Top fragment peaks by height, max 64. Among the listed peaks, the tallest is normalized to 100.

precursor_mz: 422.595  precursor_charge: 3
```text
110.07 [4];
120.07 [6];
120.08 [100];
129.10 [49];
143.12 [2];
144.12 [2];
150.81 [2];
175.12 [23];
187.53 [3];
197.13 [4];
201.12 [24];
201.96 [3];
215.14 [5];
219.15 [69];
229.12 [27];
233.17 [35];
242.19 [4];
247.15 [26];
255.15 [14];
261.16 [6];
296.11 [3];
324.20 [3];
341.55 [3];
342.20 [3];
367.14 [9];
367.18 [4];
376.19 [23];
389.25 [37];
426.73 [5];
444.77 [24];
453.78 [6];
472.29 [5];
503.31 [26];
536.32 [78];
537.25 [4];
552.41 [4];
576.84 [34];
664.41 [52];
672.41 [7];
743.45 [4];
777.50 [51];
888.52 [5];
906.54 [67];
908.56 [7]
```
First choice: IFVELKFTLR
Estimated probability: 0.99
Other contenders: -
Explained intensity: 84%
Order taken from the database: T8-L9
Fragment ions: {"Imm-F": 120.08, "y4": 536.32, "internal FV-CO": 219.15, "y7": 906.54, "y5": 664.41, "y6": 777.50, "y3": 389.25, "a2": 233.17, "y9^2+": 576.84, "internal VE": 229.12, "y8^2+": 503.31, "internal FV": 247.15, "internal VE-CO": 201.12, "y7-H2O^2+": 444.77, "internal FVE": 376.19, "y1": 175.12, "b2": 261.16, "y7^2+": 453.78, "y7-H2O": 888.52, "internal TL": 215.14, "internal LK": 242.19, "internal TL-H2O": 197.13, "y5-NH3^2+": 324.20, "internal VEL": 342.20}

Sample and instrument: The material is from Homo sapiens. The sample was digested using trypsin. Fragmentation = HCD.